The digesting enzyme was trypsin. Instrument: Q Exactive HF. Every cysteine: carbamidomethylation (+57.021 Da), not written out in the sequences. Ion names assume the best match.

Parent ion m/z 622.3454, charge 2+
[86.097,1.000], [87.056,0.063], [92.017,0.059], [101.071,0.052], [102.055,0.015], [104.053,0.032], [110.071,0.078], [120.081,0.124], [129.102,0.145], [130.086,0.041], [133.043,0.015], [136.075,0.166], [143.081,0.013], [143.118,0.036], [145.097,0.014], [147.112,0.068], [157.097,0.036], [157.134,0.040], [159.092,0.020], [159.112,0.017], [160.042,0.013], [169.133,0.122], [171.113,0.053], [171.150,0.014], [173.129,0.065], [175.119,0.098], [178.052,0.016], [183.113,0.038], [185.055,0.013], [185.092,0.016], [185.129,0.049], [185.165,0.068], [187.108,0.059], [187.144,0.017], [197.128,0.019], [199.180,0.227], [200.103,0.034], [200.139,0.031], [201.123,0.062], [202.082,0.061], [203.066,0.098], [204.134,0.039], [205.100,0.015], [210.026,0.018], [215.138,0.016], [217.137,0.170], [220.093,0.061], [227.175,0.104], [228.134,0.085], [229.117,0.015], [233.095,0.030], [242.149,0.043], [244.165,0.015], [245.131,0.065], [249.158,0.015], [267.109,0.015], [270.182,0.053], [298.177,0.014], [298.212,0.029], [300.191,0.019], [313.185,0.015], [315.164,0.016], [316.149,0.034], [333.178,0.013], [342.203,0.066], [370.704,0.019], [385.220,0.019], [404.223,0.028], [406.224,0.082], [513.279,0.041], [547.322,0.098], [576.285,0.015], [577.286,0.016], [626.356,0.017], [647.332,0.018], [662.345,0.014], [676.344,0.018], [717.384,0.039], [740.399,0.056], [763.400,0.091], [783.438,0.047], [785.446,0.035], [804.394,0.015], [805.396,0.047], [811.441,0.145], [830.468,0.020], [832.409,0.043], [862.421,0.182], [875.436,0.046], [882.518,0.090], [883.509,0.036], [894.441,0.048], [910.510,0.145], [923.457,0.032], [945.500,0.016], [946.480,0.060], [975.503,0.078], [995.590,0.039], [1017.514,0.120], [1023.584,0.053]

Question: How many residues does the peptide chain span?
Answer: Peptide length = 11 residues.

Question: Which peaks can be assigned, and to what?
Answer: [(86.10, "Imm-L/I"), (199.18, "a2"), (1017.51, "y9"), (227.18, "b2"), (175.12, "y1"), (946.48, "y8"), (101.07, "Imm-Q"), (875.44, "y7"), (104.05, "Imm-M"), (298.21, "b3"), (676.34, "y5"), (804.39, "y6"), (102.06, "Imm-E")]

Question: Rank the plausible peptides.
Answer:
1. LIAAAQQIMER: confident

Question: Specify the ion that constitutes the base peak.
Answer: mz=86.097; ion=Imm-L/I; description=the immonium ion of leucine or isoleucine

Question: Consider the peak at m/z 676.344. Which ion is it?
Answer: What appears at m/z 676.344 is y5, namely the last 5 residues (QIMER), charge 1+.